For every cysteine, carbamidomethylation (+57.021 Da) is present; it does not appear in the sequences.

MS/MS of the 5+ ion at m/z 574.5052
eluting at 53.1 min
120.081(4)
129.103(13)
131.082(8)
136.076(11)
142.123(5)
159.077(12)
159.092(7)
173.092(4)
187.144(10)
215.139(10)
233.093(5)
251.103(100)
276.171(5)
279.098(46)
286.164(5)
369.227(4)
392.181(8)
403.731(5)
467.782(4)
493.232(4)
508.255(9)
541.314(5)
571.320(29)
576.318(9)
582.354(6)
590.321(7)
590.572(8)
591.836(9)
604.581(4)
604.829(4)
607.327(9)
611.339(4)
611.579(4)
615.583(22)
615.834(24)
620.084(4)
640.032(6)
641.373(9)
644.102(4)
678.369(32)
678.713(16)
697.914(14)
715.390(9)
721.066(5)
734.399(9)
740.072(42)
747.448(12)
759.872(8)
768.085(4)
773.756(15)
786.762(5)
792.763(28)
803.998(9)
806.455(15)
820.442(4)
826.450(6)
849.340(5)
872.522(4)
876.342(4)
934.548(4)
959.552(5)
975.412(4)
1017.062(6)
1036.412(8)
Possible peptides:
- DYLTGTGQDSSHLVLVTFKKAVTMTR, probability 0.99
Molecular formula: C126H206N34O40S; Taxon: Homo sapiens; Residues the ladder does not order: D1-Y2, T23-M24, T25-R26
Fragment matches: 120.081 is immonium F, 131.082 is internal TG-CO, 136.076 is immonium Y, 159.077 is internal TG, 187.144 is internal LT-CO, 215.139 is internal LT, 251.103 is a2, 276.171 is y2, 279.098 is b2, 392.181 is b3, 403.731 is y7++, 467.782 is y8++, 493.232 is b4, 508.255 is y4, 541.314 is y9++, 591.836 is y10++, 607.327 is y5, 640.032 is y17+++, 641.373 is y11++, 678.369 is y6, 697.914 is y12++, 721.066 is y19+++, 740.072 is y20+++, 747.448 is y13++, 773.756 is y21+++, 792.763 is y22+++, 803.998 is y14++, 806.455 is y7, 826.450 is y23+++, 872.522 is y15++, 934.548 is y8, 959.552 is y17++, 1017.062 is y18++

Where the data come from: Sample: Homo sapiens. Proteolytic enzyme: trypsin. Frag. method: HCD.